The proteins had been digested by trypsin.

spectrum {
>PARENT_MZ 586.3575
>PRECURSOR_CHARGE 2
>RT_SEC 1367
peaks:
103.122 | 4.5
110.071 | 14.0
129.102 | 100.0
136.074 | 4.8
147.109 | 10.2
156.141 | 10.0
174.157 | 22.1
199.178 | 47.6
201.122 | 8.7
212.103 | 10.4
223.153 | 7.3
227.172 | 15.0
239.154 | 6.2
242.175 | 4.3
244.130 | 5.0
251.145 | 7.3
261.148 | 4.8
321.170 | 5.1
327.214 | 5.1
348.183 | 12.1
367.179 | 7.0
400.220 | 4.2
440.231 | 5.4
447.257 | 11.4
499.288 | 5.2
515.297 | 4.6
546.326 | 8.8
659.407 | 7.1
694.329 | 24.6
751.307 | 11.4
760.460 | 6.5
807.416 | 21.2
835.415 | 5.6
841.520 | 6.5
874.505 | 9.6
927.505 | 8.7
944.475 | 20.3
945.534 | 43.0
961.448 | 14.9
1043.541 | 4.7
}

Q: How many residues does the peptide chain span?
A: Peptide length = 11 residues.

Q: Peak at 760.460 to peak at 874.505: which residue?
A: The separation is 114.045, consistent with asparagine (N) at residue mass 114.043.

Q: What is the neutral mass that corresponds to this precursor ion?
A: Take the m/z, subtract 1.00728, multiply what remains by 2, and you get 1170.700 Da.

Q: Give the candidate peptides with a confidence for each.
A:
1. LIANTLVVSNK - almost certain, 99%

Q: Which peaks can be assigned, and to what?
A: 129.102 = y1-H2O+; 199.178 = a2+; 227.172 = b2+; 244.130 = y2-NH3+; 348.183 = y3+; 400.220 = IANT internal; 447.257 = y4+; 546.326 = y5+; 659.407 = y6+; 760.460 = y7+; 874.505 = y8+; 945.534 = y9+

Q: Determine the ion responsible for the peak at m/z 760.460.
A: m/z 760.460 = y7+; the last 7 residues (TLVVSNK), charge 1+.

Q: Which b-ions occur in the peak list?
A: b2.

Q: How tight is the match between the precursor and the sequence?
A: The deviation from the calculated m/z of 586.3559 is +2.7 ppm.